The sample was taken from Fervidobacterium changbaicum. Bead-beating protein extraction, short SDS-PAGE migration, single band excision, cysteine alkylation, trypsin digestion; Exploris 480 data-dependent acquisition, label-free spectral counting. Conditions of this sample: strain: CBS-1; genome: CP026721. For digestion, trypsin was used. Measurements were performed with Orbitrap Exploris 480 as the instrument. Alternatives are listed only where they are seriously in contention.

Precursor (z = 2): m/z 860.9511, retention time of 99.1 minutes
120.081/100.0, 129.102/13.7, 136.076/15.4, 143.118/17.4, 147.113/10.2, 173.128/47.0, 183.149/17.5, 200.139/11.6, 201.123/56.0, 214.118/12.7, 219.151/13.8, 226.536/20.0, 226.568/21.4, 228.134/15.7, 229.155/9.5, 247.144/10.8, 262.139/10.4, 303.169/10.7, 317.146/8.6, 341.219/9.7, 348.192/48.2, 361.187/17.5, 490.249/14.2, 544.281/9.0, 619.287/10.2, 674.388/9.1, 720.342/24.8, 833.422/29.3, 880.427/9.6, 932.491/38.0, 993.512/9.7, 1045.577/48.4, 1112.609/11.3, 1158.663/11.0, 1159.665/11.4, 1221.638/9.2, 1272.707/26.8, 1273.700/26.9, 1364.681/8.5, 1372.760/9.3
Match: TTNLANLITDSMLWK (fairly confident, 90%)
Mods: none
Molecular formula: C76H125N19O24S
Calculated monoisotopic mass: 1719.8866 Da
Precursor mass error: +0.6 ppm
Bond coverage: 4 of 14
Source protein: Bifunctional UDP-sugar hydrolase/5'-nucleotidase (CBS1_01430, A0ABX5QQ00)
Residues: 341-355
Residues the ladder does not order: T1-N3, L4-L7, T9-W14
Fragment assignments: 129.102 y1-H2O, 147.113 y1, 317.146 b3, 880.427 y7, 993.512 y8